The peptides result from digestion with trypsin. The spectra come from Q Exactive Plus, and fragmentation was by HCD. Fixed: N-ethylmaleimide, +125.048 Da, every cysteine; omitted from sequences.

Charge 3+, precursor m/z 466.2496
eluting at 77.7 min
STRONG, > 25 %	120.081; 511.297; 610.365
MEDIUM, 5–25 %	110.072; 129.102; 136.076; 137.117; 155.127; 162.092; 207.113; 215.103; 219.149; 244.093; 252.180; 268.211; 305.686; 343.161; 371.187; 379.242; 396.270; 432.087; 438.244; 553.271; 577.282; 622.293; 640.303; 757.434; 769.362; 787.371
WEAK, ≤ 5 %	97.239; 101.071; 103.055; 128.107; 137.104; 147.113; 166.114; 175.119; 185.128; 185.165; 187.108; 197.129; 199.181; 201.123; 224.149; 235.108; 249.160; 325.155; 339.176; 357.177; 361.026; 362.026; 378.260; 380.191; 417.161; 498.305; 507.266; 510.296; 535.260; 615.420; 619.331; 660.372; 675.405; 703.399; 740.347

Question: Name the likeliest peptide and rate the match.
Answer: SK[+8.0142]DVDSFVDQLK[+8.0142]
Probability: 99%

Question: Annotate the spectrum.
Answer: 101.071 [imm(Q)] | 120.081 [imm(F)] | 137.117 [y1-H2O] | 155.127 [y1] | 187.108 [int DV-CO] | 207.113 [int SF-CO] | 215.103 [int DV] | 224.149 [b2] | 235.108 [int SF] | 244.093 [int DQ] | 268.211 [y2] | 305.686 [y5^2+] | 339.176 [b3] | 343.161 [int VDQ] | 357.177 [int DQL] | 378.260 [y3-H2O] | 379.242 [y3-NH3] | 396.270 [y3] | 417.161 [int DVDS] | 438.244 [b4] | 511.297 [y4] | 535.260 [b5-H2O] | 553.271 [b5] | 610.365 [y5] | 622.293 [b6-H2O] | 640.303 [b6] | 757.434 [y6] | 769.362 [b7-H2O] | 787.371 [b7]

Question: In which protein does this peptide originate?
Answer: Coatomer subunit delta (deltaCOP, Q9W555), residues 242 to 253 (shared; other genes: 1).